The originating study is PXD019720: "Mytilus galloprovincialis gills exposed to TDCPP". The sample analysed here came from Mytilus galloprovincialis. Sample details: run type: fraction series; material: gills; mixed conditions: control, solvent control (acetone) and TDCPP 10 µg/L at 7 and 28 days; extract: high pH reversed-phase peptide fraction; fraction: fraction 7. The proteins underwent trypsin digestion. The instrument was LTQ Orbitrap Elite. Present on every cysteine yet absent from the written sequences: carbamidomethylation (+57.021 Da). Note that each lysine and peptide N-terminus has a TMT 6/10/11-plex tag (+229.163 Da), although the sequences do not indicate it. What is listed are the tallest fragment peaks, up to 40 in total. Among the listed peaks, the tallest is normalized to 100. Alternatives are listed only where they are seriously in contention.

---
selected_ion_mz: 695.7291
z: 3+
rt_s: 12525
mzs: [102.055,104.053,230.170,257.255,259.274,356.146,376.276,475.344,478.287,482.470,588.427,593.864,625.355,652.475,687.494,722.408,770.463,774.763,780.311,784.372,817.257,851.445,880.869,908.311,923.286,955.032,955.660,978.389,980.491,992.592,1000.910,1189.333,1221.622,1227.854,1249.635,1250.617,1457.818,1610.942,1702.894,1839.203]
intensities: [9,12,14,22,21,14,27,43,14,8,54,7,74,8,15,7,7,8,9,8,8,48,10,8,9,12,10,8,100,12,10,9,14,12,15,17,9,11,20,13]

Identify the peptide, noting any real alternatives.
TFFPEEISSMVLVK
Certainty: confident, 99%

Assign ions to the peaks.
376.276 y1, 475.344 y2, 588.427 y3, 687.494 y4, 992.592 y7, 478.287 b2, 625.355 b3, 722.408 b4, 851.445 b5, 980.491 b6, 1249.635 b9-18, 356.146 internal PEE, 102.055 immonium E, 104.053 immonium M, 230.170 tag ion

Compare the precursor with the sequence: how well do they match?
m/z calculated: 695.7284. Resulting error: +1.0 ppm.

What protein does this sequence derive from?
HSP70 (HSP70, Q5I2A7), residues 114 to 127 (other genes whose proteins hold it: 2).

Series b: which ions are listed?
b2, b3, b4, b5 and b6.